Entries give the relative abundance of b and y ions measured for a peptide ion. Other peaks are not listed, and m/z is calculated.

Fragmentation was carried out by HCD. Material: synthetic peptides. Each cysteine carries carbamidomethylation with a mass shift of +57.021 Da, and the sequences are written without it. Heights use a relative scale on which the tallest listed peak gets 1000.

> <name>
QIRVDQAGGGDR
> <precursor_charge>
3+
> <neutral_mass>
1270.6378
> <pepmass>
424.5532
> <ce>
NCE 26
m/z | I | annotation
:--- | :--- | :---
175.119 | 135 | y1
202.598 | 52 | y4^2+
231.109 | 54 | y5^2+
266.627 | 36 | y6^2+
290.146 | 25 | y2
306.677 | 12 | b5^2+
347.167 | 94 | y3
370.706 | 97 | b6^2+
404.189 | 248 | y4
461.210 | 1000 | y5
497.319 | 22 | b4
515.755 | 141 | y10^2+
532.247 | 308 | y6
549.270 | 9 | b11^2+
572.297 | 62 | y11^2+
612.346 | 267 | b5
660.306 | 52 | y7
740.405 | 157 | b6
811.442 | 22 | b7
END

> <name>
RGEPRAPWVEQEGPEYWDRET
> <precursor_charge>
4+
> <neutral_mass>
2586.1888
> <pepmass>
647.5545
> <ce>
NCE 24
m/z | I | annotation
:--- | :--- | :---
120.066 | 111 | y1
298.667 | 5 | b5^2+
317.503 | 8 | b8^3+
343.172 | 43 | b3
350.526 | 8 | b9^3+
353.661 | 50 | y5^2+
393.540 | 25 | b10^3+
405.209 | 54 | y3
435.193 | 108 | y6^2+
436.227 | 22 | b11^3+
475.751 | 71 | b8^2+
479.241 | 49 | b12^3+
498.248 | 53 | b13^3+
520.236 | 233 | y4
525.286 | 253 | b9^2+
530.599 | 16 | b14^3+
548.241 | 437 | y8^2+
573.613 | 39 | b15^3+
576.751 | 130 | y9^2+
589.807 | 300 | b10^2+
653.836 | 348 | b11^2+
689.994 | 13 | b17^3+
706.315 | 454 | y5
718.357 | 474 | b12^2+
746.868 | 1000 | b13^2+
780.370 | 43 | b19^3+
823.384 | 82 | b20^3+
859.916 | 453 | b15^2+
869.379 | 253 | y6
941.448 | 108 | b16^2+
998.421 | 68 | y7
1095.474 | 93 | y8
1152.496 | 46 | y9
1281.538 | 10 | y10
END

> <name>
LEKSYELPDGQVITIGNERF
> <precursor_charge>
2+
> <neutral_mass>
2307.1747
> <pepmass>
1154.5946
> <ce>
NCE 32
m/z | I | annotation
:--- | :--- | :---
243.134 | 54 | b2
322.187 | 49 | y2
371.229 | 52 | b3
451.230 | 16 | y3
458.261 | 117 | b4
565.273 | 21 | y4
621.324 | 197 | b5
622.294 | 241 | y5
723.373 | 23 | y13^2+
735.378 | 77 | y6
750.367 | 148 | b6
836.426 | 225 | y7
863.451 | 203 | b7
949.510 | 110 | y8
960.504 | 15 | b8
1033.531 | 67 | y18^2+
1048.579 | 68 | y9
1075.531 | 23 | b9
1176.637 | 19 | y10
1233.659 | 365 | y11
1260.611 | 20 | b11
1348.686 | 60 | y12
1359.679 | 22 | b12
1445.738 | 1000 | y13
1558.822 | 202 | y14
1687.865 | 98 | y15
1850.928 | 45 | y16
1937.960 | 57 | y17
END

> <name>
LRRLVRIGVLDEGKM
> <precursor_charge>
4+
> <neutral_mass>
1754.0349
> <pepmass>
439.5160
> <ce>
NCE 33
m/z | I | annotation
:--- | :--- | :---
150.058 | 219 | y1
213.650 | 18 | b3^2+
278.153 | 50 | y2
322.222 | 21 | b8^3+
335.175 | 20 | y3
355.245 | 21 | b9^3+
392.940 | 31 | b10^3+
431.282 | 1000 | b11^3+
474.296 | 198 | b12^3+
493.304 | 246 | b13^3+
532.364 | 19 | b9^2+
536.002 | 127 | b14^3+
588.906 | 34 | b10^2+
646.420 | 219 | b11^2+
710.941 | 33 | b12^2+
739.452 | 78 | b13^2+
END

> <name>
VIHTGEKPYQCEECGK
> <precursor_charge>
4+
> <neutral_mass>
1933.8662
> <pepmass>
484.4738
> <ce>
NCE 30
m/z | I | annotation
:--- | :--- | :---
147.113 | 451 | y1
204.134 | 260 | y2
350.219 | 218 | b3
364.165 | 590 | y3
385.205 | 208 | b10^3+
391.644 | 148 | y6^2+
438.548 | 153 | b11^3+
493.208 | 1000 | y4
513.274 | 339 | b9^2+
574.912 | 305 | y14^3+
577.304 | 323 | b10^2+
612.607 | 324 | y15^3+
622.250 | 453 | y5
637.330 | 235 | b6
657.319 | 168 | b11^2+
782.281 | 352 | y6
793.335 | 369 | y13^2+
END

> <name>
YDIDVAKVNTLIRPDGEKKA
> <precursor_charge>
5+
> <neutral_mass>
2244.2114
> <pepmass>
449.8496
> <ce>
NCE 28
m/z | I | annotation
:--- | :--- | :---
218.150 | 135 | y2
266.658 | 57 | y5^2+
279.098 | 174 | b2
346.245 | 67 | y3
372.698 | 15 | y7^2+
392.182 | 24 | b3
450.749 | 42 | y8^2+
507.209 | 63 | b4
507.291 | 422 | y9^2+
509.764 | 30 | b9^2+
523.642 | 180 | y14^3+
532.309 | 88 | y5
547.321 | 362 | y15^3+
563.833 | 130 | y10^2+
580.344 | 249 | y16^3+
614.356 | 76 | y11^2+
618.686 | 1000 | y17^3+
656.381 | 22 | y18^3+
671.378 | 144 | y12^2+
720.912 | 162 | y13^2+
744.389 | 23 | y7
784.960 | 45 | y14^2+
820.478 | 51 | y15^2+
END

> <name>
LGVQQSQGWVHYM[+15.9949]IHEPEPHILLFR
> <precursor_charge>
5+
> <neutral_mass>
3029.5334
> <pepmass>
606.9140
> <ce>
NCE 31
m/z | I | annotation
:--- | :--- | :---
171.113 | 271 | b2
175.119 | 145 | y1
270.181 | 154 | b3
322.187 | 84 | y2
331.223 | 32 | y5^2+
398.240 | 123 | b4
399.753 | 182 | y6^2+
435.271 | 161 | y3
448.279 | 1000 | y7^2+
548.355 | 530 | y4
561.327 | 381 | y9^2+
604.315 | 95 | y14^3+
637.305 | 36 | b16^3+
650.001 | 273 | y15^3+
661.440 | 392 | y5
683.024 | 115 | y16^3+
694.378 | 54 | y11^2+
745.051 | 81 | y17^3+
764.058 | 447 | y18^3+
824.437 | 80 | y13^2+
835.755 | 192 | y20^3+
878.441 | 77 | y21^3+
895.551 | 187 | y7
905.969 | 88 | y14^2+
974.499 | 55 | y15^2+
1121.647 | 255 | y9
1250.689 | 42 | y10
END

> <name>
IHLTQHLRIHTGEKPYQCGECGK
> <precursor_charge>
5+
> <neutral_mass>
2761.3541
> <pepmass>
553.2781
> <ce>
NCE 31
m/z | I | annotation
:--- | :--- | :---
147.113 | 238 | y1
204.134 | 182 | y2
251.150 | 1000 | b2
355.633 | 62 | y6^2+
364.165 | 298 | y3
364.234 | 136 | b3
417.247 | 75 | b10^3+
500.296 | 63 | b8^2+
555.650 | 103 | b14^3+
640.633 | 87 | y16^3+
678.328 | 218 | y17^3+
706.800 | 165 | y12^2+
710.260 | 371 | y6
724.014 | 154 | y18^3+
757.324 | 104 | y13^2+
766.700 | 134 | y19^3+
800.383 | 241 | y20^3+
1098.434 | 112 | y9
END

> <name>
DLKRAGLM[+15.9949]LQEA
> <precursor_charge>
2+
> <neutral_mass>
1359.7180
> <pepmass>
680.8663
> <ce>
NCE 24
m/z | I | annotation
:--- | :--- | :---
219.098 | 27 | y2
229.118 | 32 | b2
347.156 | 79 | y3
451.250 | 52 | b8^2+
460.240 | 47 | y4
507.792 | 92 | b9^2+
513.314 | 40 | b4
566.811 | 118 | y10^2+
571.821 | 661 | b10^2+
584.352 | 54 | b5
623.353 | 312 | y11^2+
636.342 | 1000 | b11^2+
641.373 | 47 | b6
754.457 | 87 | b7
848.418 | 32 | y8
901.492 | 142 | b8
1004.519 | 60 | y9
1014.576 | 167 | b9
1132.614 | 20 | y10
1142.635 | 101 | b10
END

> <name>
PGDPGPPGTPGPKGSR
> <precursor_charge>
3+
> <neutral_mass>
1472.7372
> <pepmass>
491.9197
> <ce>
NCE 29
m/z | I | annotation
:--- | :--- | :---
155.081 | 161 | b2
175.119 | 119 | y1
270.108 | 559 | b3
349.701 | 142 | y7^2+
424.183 | 93 | b5
477.262 | 74 | y10^2+
521.235 | 71 | b6
525.788 | 532 | y11^2+
554.299 | 232 | y12^2+
602.825 | 1000 | y13^2+
660.339 | 77 | y14^2+
688.849 | 157 | y15^2+
698.394 | 159 | y7
953.516 | 61 | y10
END

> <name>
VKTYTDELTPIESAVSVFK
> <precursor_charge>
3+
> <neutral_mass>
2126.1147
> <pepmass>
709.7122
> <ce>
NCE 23
m/z | I | annotation
:--- | :--- | :---
147.113 | 11 | y1
228.171 | 19 | b2
294.181 | 26 | y2
329.218 | 3 | b3
369.213 | 4 | y7^2+
393.250 | 10 | y3
419.203 | 4 | b7^2+
433.735 | 8 | y8^2+
475.745 | 22 | b8^2+
480.282 | 47 | y4
492.282 | 4 | b4
526.269 | 159 | b9^2+
538.803 | 1000 | y10^2+
574.795 | 46 | b10^2+
579.350 | 66 | y5
589.327 | 115 | y11^2+
593.329 | 7 | b5
631.337 | 34 | b11^2+
650.387 | 50 | y6
695.859 | 42 | b12^2+
708.356 | 11 | b6
710.390 | 197 | y13^2+
737.419 | 147 | y7
739.375 | 18 | b13^2+
774.893 | 15 | b14^2+
837.399 | 41 | b7
866.462 | 209 | y8
867.943 | 7 | b16^2+
950.483 | 120 | b8
979.546 | 41 | y9
1051.531 | 394 | b9
1076.599 | 342 | y10
1177.646 | 18 | y11
1261.667 | 17 | b11
END

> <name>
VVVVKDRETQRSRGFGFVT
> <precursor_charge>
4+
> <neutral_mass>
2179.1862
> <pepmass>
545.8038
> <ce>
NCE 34
m/z | I | annotation
:--- | :--- | :---
120.066 | 169 | y1
199.144 | 112 | b2
219.134 | 17 | y2
298.213 | 11 | b3
392.211 | 4 | y7^2+
514.271 | 50 | y13^3+
552.613 | 6 | y14^3+
577.807 | 4 | y10^2+
595.311 | 53 | y15^3+
605.671 | 13 | b16^3+
628.331 | 237 | y11^2+
628.334 | 237 | y16^3+
654.694 | 61 | b17^3+
661.357 | 1000 | y17^3+
687.717 | 16 | b18^3+
692.852 | 7 | y12^2+
694.380 | 389 | y18^3+
699.397 | 11 | b12^2+
770.903 | 21 | y13^2+
870.447 | 9 | y8
991.532 | 29 | y17^2+
END

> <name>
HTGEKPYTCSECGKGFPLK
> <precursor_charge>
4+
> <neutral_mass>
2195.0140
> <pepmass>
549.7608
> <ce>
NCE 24
m/z | I | annotation
:--- | :--- | :---
147.113 | 177 | y1
239.114 | 533 | b2
260.197 | 11 | y2
357.250 | 39 | y3
373.732 | 18 | y7^2+
453.747 | 50 | y8^2+
457.722 | 27 | b8^2+
518.268 | 41 | y9^2+
537.737 | 20 | b9^2+
561.340 | 63 | y5
561.784 | 27 | y10^2+
613.931 | 70 | b16^3+
641.800 | 41 | y11^2+
645.775 | 31 | b11^2+
646.282 | 92 | b17^3+
653.310 | 1000 | y17^3+
683.977 | 125 | b18^3+
END

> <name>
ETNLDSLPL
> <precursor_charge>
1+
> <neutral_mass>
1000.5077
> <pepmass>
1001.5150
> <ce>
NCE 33
m/z | I | annotation
:--- | :--- | :---
229.155 | 1000 | y2
231.098 | 155 | b2
342.239 | 122 | y3
345.140 | 761 | b3
458.225 | 409 | b4
573.251 | 175 | b5
660.284 | 211 | b6
773.368 | 215 | b7
END